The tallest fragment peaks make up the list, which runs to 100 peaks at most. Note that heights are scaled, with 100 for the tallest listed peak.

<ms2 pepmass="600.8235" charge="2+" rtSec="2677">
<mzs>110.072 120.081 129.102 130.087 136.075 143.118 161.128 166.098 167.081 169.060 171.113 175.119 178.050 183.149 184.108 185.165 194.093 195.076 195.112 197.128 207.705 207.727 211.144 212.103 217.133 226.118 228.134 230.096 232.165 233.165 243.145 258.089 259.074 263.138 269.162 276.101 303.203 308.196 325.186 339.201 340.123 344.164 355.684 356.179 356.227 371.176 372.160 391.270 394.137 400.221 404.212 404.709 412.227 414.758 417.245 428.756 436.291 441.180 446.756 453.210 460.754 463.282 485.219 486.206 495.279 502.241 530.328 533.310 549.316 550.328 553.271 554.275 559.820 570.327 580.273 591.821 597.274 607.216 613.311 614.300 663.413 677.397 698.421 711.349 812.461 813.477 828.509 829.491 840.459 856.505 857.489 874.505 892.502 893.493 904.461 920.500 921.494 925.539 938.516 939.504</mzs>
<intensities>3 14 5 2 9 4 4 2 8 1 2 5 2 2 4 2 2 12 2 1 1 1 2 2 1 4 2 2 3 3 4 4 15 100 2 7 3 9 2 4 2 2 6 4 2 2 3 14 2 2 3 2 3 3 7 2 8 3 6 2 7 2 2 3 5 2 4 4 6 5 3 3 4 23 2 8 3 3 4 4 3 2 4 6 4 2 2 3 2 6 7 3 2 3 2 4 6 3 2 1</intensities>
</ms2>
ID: QM(ox)LNKPPLPF
Reliability: 98%
Modifications: oxidation on M2
Calculated mass: 1199.6373 Da
Mass error: -4.0 ppm
Matched intensity: 56%
Measured neutral mass: 1199.632 Da
Marked peaks: y2 263.138 | y5 570.327 | y6 698.421 | y7 812.461 | y8 925.539 | y8^2+ 463.282 | b2 276.101 | b8 938.516 | b2-64 212.103 | b2-18 258.089 | b2-17 259.074 | b3-64 325.186 | b3-18 371.176 | b3-17 372.160 | b4-18 485.219 | b4-17 486.206 | b5-18 613.311 | b5-17 614.300 | b6-17 711.349 | b6-18^2+ 355.684 | b6-17^2+ 356.179 | b7-18^2+ 404.212 | b7-17^2+ 404.709 | b8-18 920.500 | b8-17 921.494 | b8-18^2+ 460.754 | prec-18^2+ 591.821 | int(PL-28) 183.149 | int(PP) 195.112 | int(PL) 211.144 | int(LN) 228.134 | int(NK) 243.145 | int(PPL) 308.196 | int(LNK) 356.227 | int(KPPL) 436.291 | imm F 120.081

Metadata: Proteolysis was carried out with trypsin. Fragmentation by HCD; spectra measured on Q Exactive.